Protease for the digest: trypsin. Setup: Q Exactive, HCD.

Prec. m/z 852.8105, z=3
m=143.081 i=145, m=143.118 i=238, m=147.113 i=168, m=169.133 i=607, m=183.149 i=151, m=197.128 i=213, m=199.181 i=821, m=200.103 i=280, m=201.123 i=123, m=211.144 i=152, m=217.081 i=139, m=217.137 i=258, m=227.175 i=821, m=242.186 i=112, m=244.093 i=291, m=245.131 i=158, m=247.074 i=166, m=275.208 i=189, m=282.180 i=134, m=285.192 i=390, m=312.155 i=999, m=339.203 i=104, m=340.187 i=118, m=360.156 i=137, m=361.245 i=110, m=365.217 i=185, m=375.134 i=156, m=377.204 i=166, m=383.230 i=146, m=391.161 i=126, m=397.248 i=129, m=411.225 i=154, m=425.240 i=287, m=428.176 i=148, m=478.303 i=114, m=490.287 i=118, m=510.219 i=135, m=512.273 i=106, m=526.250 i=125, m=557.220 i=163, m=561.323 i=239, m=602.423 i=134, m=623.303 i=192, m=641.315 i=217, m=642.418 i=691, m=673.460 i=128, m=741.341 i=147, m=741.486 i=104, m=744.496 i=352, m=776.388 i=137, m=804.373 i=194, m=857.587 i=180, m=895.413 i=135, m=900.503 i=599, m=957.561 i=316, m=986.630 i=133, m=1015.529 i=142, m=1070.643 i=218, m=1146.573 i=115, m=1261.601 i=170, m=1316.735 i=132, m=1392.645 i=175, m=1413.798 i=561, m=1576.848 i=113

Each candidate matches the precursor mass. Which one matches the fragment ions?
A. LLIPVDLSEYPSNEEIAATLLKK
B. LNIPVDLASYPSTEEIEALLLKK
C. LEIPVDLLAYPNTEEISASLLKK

Answer: A, LLIPVDLSEYPSNEEIAATLLKK.

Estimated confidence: almost certain
Identified fragments: y1 = 147.113 | a2 = 199.181 | b2 = 227.175 | y2 = 275.208 | internal PVD = 312.155 | internal IPVD = 425.240 | internal PSNE = 428.176 | internal PVDLS = 512.273 | internal PSNEE = 557.220 | y5 = 602.423 | internal PVDLSE = 641.315 | y6 = 673.460 | y7 = 744.496 | y8 = 857.587 | y9 = 986.630 | y12 = 1316.735 | y13 = 1413.798 | y14 = 1576.848